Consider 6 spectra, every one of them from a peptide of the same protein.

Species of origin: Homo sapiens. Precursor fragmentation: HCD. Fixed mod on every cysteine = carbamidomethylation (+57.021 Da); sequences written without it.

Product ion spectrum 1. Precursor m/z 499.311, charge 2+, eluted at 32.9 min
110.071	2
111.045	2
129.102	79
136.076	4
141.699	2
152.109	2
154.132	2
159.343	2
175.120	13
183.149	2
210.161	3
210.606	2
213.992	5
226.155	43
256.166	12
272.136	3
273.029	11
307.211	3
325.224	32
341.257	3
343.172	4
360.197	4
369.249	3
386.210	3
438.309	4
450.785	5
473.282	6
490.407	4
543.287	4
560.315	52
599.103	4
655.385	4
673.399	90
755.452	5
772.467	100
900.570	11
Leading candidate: PKVISIANR (prob. 99%)
Identified fragments:
175.120 → y_1
360.197 → y_3
473.282 → y_4
560.315 → y_5
673.399 → y_6
772.467 → y_7
900.570 → y_8
450.785 → y_8++
226.155 → b_2
325.224 → b_3
438.309 → b_4
272.136 → y_2-NH3
343.172 → y_3-NH3
543.287 → y_5-NH3
655.385 → y_6-H2O
307.211 → b_3-H2O
341.257 → KVI internal

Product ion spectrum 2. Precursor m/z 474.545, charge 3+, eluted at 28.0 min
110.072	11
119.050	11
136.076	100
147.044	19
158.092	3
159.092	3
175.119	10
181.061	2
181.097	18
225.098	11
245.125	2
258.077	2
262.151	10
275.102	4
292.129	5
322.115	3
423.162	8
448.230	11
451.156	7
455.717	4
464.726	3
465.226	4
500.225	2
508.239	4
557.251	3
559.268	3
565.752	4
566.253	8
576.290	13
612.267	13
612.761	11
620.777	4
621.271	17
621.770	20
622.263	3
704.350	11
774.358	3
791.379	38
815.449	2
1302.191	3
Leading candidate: YQDSHSQQWSR (prob. 99%)
Identified fragments:
175.119 → y_1
262.151 → y_2
448.230 → y_3
576.290 → y_4
704.350 → y_5
791.379 → y_6
464.726 → y_7++
508.239 → y_8++
565.752 → y_9++
292.129 → b_2
158.092 → y_1-NH3
245.125 → y_2-NH3
559.268 → y_4-NH3
774.358 → y_6-NH3
455.717 → y_7-H2O++
620.777 → y_10-H2O++
621.271 → y_10-NH3++
275.102 → b_2-NH3
225.098 → SH internal
110.072 → imm H
136.076 → imm Y
159.092 → imm W
621.770 → y_10-NH3++ iso1

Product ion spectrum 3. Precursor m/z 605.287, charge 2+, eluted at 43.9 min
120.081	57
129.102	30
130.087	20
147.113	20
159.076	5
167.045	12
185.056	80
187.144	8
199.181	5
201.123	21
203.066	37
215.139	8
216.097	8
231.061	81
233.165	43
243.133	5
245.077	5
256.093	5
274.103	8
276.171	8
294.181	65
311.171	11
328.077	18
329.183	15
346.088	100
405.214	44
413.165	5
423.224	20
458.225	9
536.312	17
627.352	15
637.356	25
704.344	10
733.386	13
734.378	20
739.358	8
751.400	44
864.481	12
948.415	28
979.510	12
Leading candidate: DDDLNTIEFK (prob. 99%)
Identified fragments:
147.113 → y_1
294.181 → y_2
423.224 → y_3
536.312 → y_4
637.356 → y_5
751.400 → y_6
864.481 → y_7
979.510 → y_8
231.061 → b_2
346.088 → b_3
129.102 → y_1-H2O
130.087 → y_1-NH3
276.171 → y_2-H2O
405.214 → y_3-H2O
733.386 → y_6-H2O
734.378 → y_6-NH3
328.077 → b_3-H2O
203.066 → a_2
187.144 → TI-CO internal
215.139 → TI internal
216.097 → NT internal
243.133 → IE internal
311.171 → LNT-H2O internal
329.183 → LNT internal
458.225 → NTIE internal
120.081 → imm F

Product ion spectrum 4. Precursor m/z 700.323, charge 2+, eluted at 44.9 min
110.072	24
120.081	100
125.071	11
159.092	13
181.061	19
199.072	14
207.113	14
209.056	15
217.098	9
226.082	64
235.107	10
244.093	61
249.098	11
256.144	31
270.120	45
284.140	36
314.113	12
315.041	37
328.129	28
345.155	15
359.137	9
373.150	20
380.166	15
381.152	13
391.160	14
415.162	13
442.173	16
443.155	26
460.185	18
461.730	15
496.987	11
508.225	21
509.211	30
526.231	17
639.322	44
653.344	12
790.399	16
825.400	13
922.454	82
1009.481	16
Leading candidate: ENFSPWIQQHGG (prob. 99%)
Identified fragments:
270.120 → y_3
526.231 → y_5
639.322 → y_6
825.400 → y_7
922.454 → y_8
461.730 → y_8++
1009.481 → y_9
244.093 → b_2
391.160 → b_3
380.166 → y_4-H2O
381.152 → y_4-NH3
509.211 → y_5-NH3
226.082 → b_2-H2O
373.150 → b_3-H2O
460.185 → b_4-H2O
207.113 → FS-CO internal
217.098 → FS-H2O internal
235.107 → FS internal
256.144 → PW-CO internal
284.140 → PW internal
653.344 → PWIQQ internal
790.399 → PWIQQH internal
110.072 → imm H
120.081 → imm F
159.092 → imm W

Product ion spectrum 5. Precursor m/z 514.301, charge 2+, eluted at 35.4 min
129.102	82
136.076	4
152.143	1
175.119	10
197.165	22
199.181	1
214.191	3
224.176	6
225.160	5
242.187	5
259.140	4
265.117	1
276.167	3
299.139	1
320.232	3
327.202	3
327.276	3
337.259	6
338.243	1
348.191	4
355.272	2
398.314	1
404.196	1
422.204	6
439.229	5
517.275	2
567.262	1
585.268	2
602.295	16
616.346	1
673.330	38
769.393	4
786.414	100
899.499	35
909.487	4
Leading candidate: KILAYYTR (prob. 99%)
Identified fragments:
175.119 → y_1
276.167 → y_2
439.229 → y_3
602.295 → y_4
673.330 → y_5
786.414 → y_6
899.499 → y_7
242.187 → b_2
355.272 → b_3
259.140 → y_2-NH3
422.204 → y_3-NH3
585.268 → y_4-NH3
769.393 → y_6-NH3
224.176 → b_2-H2O
225.160 → b_2-NH3
337.259 → b_3-H2O
338.243 → b_3-NH3
214.191 → a_2
327.276 → a_3
265.117 → YT internal
348.191 → LAY internal
136.076 → imm Y

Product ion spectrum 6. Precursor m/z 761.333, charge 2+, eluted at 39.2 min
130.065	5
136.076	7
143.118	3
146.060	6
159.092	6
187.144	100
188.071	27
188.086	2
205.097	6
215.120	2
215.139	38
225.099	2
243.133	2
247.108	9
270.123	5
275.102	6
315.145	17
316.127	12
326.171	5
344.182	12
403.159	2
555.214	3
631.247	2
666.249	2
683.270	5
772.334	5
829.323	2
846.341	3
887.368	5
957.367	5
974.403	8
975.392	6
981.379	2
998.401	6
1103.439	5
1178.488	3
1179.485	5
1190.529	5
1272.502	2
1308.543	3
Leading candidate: TLEYQDSHSQQW (prob. 99%)
Identified fragments:
205.097 → y_1
772.334 → y_6
887.368 → y_7
1178.488 → y_9
215.139 → b_2
344.182 → b_3
315.145 → y_2-H2O
316.127 → y_2-NH3
998.401 → y_8-NH3
326.171 → b_3-H2O
187.144 → a_2
225.099 → SH internal
243.133 → LE internal
136.076 → imm Y
159.092 → imm W

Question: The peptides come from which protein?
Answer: Apoptosis facilitator Bcl-2-like protein 14 (BCL2L14, Q9BZR8).

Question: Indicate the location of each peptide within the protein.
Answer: DDDLNTIEFK (16-25), KILAYYTR (25-32), TLEYQDSHSQQW (119-130), YQDSHSQQWSR (122-132), PKVISIANR (148-156), ENFSPWIQQHGG (303-314).

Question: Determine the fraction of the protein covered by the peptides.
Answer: The sequence coverage is 52 of 327 residues, equal to 16%.